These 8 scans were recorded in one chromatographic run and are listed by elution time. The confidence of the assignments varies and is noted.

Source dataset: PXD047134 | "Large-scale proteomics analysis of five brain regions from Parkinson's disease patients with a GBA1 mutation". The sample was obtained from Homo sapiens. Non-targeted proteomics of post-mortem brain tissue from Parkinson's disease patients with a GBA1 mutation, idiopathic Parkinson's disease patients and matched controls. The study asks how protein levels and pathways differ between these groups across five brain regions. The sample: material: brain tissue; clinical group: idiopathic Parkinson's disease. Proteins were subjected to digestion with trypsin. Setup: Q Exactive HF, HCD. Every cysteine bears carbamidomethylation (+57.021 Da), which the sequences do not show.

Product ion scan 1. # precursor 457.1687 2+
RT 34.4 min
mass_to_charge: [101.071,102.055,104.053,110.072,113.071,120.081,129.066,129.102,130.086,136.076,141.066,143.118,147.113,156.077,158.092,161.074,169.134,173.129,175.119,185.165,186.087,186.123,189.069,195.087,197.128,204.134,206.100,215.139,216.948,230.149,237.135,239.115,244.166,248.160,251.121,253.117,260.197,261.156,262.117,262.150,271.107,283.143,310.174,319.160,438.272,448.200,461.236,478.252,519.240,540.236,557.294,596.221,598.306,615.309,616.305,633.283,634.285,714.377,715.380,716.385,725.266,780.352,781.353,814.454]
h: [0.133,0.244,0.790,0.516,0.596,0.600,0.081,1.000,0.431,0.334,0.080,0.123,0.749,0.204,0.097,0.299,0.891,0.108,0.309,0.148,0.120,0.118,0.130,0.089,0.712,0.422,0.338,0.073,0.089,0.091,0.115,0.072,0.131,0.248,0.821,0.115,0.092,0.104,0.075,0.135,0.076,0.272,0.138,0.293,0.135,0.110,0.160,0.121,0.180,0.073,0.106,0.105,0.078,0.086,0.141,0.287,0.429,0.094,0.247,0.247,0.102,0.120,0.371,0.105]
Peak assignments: none made
ID: none found

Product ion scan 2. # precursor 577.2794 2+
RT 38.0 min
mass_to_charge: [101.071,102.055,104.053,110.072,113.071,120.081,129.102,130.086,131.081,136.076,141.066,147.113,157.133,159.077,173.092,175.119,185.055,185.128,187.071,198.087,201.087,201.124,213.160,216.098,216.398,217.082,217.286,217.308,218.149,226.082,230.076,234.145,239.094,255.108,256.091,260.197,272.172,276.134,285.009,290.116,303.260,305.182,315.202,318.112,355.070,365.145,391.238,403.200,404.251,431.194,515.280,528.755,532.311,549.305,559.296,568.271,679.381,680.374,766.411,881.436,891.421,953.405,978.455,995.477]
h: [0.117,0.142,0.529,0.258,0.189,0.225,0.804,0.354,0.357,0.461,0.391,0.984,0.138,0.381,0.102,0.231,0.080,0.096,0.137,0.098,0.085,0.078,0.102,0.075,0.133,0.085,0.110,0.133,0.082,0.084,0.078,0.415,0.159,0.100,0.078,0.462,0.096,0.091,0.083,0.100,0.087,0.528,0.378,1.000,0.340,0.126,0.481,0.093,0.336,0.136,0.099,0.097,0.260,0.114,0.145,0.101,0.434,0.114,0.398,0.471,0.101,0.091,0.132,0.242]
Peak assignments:
147.113: y1
234.145: y2
305.182: y3
404.251: y4
532.311: y5
679.381: y6
766.411: y7
881.436: y8
995.477: y9
159.077: b2
129.102: y1-H2O
130.086: y1-NH3
515.280: y5-NH3
978.455: y9-NH3
141.066: b2-H2O
255.108: b3-H2O
256.091: b3-NH3
131.081: a2
568.271: prec-H2O(2+)
198.087: int(TN-H2O)
216.098: int(TN)
230.076: int(NN(deam))
276.134: int(FQ)
101.071: imm. Q
120.081: imm. F
ID: GTNN(deam)SFQVASK, confident, 98%

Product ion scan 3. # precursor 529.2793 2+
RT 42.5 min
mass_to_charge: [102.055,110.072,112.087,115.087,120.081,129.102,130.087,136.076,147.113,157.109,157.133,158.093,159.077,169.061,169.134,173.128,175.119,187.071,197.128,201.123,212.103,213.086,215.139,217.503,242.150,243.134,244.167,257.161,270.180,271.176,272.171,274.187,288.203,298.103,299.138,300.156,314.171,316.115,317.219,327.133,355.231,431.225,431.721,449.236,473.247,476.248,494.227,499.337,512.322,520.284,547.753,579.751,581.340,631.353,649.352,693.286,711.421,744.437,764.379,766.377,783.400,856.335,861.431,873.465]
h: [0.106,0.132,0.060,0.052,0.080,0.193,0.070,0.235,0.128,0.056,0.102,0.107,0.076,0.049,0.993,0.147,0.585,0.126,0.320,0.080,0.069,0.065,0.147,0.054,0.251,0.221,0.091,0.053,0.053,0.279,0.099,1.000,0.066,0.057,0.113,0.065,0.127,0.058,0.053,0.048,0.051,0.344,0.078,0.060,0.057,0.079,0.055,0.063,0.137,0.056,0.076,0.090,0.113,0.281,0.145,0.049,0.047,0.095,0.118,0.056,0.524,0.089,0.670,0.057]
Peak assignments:
147.113: y1
449.236: y4
649.352: y6
764.379: y7
861.431: y8
197.128: b2
129.102: y1-H2O
130.087: y1-NH3
431.225: y4-H2O
169.134: a2
ID: PVPDSLNSTK, confident, 99%

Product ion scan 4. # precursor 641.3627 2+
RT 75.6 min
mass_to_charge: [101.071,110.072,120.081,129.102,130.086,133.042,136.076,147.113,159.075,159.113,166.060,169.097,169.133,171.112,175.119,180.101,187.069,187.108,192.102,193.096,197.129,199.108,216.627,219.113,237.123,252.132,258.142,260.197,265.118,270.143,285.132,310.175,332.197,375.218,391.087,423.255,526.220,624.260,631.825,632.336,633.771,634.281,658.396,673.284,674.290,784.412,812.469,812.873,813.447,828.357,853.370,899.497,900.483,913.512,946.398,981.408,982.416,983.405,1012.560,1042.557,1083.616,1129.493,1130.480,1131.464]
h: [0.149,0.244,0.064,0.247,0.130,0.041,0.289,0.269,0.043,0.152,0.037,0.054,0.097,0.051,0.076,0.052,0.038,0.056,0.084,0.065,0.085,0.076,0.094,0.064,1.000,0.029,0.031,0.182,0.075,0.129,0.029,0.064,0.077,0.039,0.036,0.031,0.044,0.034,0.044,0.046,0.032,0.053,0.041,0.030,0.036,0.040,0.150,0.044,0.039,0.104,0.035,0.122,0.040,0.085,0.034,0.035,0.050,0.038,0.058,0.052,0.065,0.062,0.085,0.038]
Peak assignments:
812.469: y7
899.497: y8
1012.560: y9
1083.616: y10
199.108: b2
270.143: b3
252.132: b3-H2O
171.112: a2
101.071: imm. Q
ID: TPALSPQRPLTT, possible, 55%

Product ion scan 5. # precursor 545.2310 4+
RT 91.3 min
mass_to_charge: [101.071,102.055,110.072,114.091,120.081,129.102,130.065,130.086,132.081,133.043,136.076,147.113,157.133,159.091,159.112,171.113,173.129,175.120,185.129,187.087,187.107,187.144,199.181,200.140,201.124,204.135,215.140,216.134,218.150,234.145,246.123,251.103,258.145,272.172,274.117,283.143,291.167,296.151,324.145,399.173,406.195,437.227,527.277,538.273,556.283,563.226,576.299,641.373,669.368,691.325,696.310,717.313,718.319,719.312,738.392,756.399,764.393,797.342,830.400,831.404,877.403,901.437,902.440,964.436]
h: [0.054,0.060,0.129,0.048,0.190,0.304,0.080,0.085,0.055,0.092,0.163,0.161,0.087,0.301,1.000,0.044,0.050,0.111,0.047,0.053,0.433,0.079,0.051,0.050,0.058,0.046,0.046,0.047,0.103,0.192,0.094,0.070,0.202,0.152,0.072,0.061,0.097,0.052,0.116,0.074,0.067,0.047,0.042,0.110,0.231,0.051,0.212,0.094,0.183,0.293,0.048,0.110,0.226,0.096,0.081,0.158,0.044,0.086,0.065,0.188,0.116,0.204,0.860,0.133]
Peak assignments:
147.113: y1
218.150: y2
563.226: y5
797.342: y7
399.173: y7(2+)
324.145: b2
437.227: b3
696.310: b6
129.102: y1-H2O
130.086: y1-NH3
200.140: y2-H2O
201.124: y2-NH3
296.151: a2
110.072: imm. H
120.081: imm. F
133.043: imm. C(cam)
136.076: imm. Y
159.091: imm. W
ID: HWIGSDCNTYFPHN(deam)DDAK, probable, 85%

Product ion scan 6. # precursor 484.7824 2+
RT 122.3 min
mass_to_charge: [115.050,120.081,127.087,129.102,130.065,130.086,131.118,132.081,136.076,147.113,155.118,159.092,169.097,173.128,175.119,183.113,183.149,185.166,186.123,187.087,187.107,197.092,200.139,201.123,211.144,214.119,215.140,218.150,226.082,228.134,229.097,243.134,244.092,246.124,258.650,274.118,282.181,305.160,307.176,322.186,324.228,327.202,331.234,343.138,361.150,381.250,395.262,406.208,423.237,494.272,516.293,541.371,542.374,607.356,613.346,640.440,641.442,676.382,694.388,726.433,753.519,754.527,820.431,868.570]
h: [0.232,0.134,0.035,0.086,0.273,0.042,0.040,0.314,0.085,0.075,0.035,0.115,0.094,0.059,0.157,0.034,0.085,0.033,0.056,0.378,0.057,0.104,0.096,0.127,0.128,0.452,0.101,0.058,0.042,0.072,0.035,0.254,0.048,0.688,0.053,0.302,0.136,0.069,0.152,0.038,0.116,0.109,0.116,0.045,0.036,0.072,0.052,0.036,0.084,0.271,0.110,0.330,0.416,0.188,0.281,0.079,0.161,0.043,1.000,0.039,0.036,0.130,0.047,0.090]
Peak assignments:
175.119: y1
322.186: y2
516.293: y4
258.650: y4(2+)
613.346: y5
307.176: y5(2+)
726.433: y6
243.134: b2
305.160: y2-NH3
215.140: a2
120.081: imm. F
ID: LEIPPPFR, likely, 65%

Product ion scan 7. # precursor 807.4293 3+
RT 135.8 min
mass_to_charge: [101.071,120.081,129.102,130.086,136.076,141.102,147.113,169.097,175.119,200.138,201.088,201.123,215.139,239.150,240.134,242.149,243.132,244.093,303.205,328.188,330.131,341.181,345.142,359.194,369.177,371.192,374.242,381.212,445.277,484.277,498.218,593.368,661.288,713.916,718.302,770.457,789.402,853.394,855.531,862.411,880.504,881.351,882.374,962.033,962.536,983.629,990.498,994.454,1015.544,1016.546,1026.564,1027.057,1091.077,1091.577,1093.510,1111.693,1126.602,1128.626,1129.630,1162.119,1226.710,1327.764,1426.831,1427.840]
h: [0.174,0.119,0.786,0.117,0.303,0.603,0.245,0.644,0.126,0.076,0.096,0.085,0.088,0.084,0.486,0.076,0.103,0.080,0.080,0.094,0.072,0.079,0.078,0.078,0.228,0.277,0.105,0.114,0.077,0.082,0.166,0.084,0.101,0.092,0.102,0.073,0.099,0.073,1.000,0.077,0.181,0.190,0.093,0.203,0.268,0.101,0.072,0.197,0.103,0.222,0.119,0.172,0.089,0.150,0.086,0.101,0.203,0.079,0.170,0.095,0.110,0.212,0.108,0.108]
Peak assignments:
147.113: y1
303.205: y3
374.242: y4
445.277: y5
855.531: y9
983.629: y10
1111.693: y11
1226.710: y12
1327.764: y13
1426.831: y14
713.916: y14(2+)
770.457: y15(2+)
880.504: y17(2+)
962.033: y18(2+)
1026.564: y19(2+)
1091.077: y20(2+)
1126.602: y21(2+)
1162.119: y22(2+)
169.097: b2
240.134: b3
369.177: b4
498.218: b5
661.288: b6
718.302: b7
994.454: b9
1093.510: b10
129.102: y1-H2O
130.086: y1-NH3
141.102: a2
341.181: a4
201.088: int(AE)
201.123: int(VT)
244.093: int(DQ)
330.131: int(AEE)
345.142: int(TDQ)
101.071: imm. Q
136.076: imm. Y
962.536: y18(2+) M+1
1091.577: y20(2+) M+1
1427.840: y14 M+1
ID: PAAEEYGYIVTDQKPLSLAAGVK, confident, 99%

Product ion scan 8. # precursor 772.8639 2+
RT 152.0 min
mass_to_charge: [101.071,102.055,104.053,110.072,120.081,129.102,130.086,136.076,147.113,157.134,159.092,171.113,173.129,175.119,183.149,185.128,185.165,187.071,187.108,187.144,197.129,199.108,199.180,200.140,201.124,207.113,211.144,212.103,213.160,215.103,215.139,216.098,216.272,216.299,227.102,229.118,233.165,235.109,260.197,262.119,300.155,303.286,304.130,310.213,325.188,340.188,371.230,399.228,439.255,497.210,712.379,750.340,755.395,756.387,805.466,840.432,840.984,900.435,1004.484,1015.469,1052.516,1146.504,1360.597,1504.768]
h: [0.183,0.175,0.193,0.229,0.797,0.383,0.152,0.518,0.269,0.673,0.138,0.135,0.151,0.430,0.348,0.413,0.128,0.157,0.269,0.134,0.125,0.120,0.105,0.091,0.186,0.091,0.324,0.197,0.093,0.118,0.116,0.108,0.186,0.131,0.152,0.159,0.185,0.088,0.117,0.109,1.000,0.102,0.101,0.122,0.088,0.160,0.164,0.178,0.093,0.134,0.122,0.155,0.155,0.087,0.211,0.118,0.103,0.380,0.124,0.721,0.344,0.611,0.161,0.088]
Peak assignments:
175.119: y1
712.379: y5
900.435: y7
1015.469: y8
1146.504: y9
1360.597: y11
185.128: b2
300.155: b3
399.228: b4
157.134: a2
371.230: a4
187.108: int(DV-CO)
201.124: int(ID-CO)
215.103: int(DV)
229.118: int(ID)
104.053: imm. M
120.081: imm. F
136.076: imm. Y
ID: AIDVMN(deam)GMFLNYR, confident, 99%